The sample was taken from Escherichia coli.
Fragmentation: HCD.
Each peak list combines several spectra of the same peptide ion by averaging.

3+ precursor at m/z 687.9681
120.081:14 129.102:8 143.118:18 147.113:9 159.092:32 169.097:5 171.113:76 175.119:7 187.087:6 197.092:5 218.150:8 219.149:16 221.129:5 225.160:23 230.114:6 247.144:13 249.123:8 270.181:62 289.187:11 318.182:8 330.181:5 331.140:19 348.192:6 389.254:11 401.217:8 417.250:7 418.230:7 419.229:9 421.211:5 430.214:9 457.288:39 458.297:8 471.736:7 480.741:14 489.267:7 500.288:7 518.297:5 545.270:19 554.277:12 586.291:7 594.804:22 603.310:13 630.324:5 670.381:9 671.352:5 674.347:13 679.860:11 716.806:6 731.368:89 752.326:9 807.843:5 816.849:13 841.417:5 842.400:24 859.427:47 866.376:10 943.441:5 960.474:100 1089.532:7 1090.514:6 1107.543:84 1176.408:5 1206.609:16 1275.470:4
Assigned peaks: {"y1": 175.119, "y4": 457.288, "y12^2+": 716.806, "y13^2+": 752.326, "y14^2+": 816.849, "y15^2+": 866.376, "b3": 331.140, "y14-H2O^2+": 807.843, "imm(W)": 159.092, "y4 M+1": 458.297}
Proposed peptides:
- SGWVEASDNDEHYDPGKR (90%)
PTMs: none
Formula: C87H124N26O33